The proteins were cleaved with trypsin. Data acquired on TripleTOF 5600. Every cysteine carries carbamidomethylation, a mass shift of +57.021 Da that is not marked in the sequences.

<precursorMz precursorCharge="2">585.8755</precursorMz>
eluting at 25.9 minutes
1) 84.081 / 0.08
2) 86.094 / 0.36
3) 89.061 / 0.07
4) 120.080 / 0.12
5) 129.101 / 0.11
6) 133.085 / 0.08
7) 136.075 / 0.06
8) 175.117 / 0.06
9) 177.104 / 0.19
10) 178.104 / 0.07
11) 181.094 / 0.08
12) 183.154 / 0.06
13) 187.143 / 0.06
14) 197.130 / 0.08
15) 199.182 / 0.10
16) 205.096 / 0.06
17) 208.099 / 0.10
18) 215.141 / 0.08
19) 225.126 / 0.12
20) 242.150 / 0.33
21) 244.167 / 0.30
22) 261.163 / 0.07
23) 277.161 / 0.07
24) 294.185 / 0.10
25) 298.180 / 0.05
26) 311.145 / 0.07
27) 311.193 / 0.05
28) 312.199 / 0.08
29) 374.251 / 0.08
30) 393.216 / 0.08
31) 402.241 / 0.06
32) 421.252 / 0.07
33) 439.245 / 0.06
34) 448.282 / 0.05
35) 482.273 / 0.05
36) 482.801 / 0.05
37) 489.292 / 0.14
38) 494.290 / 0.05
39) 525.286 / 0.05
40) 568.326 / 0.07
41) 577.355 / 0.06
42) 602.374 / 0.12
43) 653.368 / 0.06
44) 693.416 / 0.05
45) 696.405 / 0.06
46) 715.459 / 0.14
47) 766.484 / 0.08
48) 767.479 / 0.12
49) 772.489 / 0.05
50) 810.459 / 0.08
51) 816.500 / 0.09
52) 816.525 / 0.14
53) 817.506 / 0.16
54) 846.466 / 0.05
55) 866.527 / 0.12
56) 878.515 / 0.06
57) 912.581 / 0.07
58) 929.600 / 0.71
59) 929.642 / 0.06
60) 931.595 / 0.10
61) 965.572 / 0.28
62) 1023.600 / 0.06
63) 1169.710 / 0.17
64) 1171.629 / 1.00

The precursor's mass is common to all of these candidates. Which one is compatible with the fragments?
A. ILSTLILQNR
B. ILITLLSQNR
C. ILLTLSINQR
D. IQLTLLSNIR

D.

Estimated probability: 99%
Annotation: 86.094 is imm. L/I | 175.117 is y1 | 225.126 is b2-NH3 | 242.150 is b2 | 402.241 is y3 | 439.245 is b4-NH3 | 489.292 is y4 | 577.355 is prec-NH3²⁺ | 602.374 is y5 | 715.459 is y6 | 816.500 is y7 | 866.527 is b8-NH3 | 912.581 is y8-NH3 | 929.600 is y8